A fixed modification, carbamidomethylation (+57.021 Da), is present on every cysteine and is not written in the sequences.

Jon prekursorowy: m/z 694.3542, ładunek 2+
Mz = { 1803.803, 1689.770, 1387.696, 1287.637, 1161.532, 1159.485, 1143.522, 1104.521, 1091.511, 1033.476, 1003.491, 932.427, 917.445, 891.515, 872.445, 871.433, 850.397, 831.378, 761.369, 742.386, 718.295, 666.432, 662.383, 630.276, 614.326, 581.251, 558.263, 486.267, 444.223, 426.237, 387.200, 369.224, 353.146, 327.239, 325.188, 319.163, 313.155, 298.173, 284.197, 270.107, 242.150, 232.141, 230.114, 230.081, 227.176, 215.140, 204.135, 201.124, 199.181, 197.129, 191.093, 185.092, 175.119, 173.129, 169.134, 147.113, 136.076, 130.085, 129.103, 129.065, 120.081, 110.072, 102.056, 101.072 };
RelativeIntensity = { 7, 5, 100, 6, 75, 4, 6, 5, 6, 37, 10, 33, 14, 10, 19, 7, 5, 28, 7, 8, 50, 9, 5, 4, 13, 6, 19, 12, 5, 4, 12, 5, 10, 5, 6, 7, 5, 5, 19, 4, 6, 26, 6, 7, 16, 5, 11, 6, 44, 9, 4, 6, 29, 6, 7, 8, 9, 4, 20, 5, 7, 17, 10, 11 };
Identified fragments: y1 +R = 175.119 | y2 +G = 232.141 | y4 +PD = 444.223 | y6 +GG = 558.263 | y7 +C = 718.295 | y8 +I = 831.378 | y9 +T = 932.427 | y10 +T = 1033.476 | y11 +A = 1104.521 | y12 +G = 1161.532 | b2 +IL = 227.176 | b3 +G = 284.197 | y12-H2O = 1143.522 | a2 = 199.181 | p = 1387.696 | int GA-CO = 101.072 | int GA = 129.065 | int TI-H2O = 197.129 | int TI = 215.140 | int GAT = 230.114 | int LGA = 242.150 | int GPD = 270.107
Hits:
1. ILGATTICGGPDGR (0.99)
PTMs: only the fixed ones
Chemical formula: C57H98N18O20S
Calculated mass: 1386.6925 Da
Precursor error: +0.9 ppm
Intensity explained: 61%
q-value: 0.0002
Protein: Lipoprotein (SRIMR7_22945, A0ABY3Z3Y6)
Taxon: Streptomyces rimosus
Measured neutral mass: 1386.694 Da
Residues whose order the peaks leave open: P11-D12

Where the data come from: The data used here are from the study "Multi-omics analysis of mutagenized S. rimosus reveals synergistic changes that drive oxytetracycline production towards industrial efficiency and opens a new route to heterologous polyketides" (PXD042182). The sample was taken from Streptomyces rimosus subsp. rimosus. Sample details: material: cells. The protein sample was treated with trypsin for digestion. MS used: Q Exactive HF. Charge deconvolution was applied to those fragments whose charge was readable.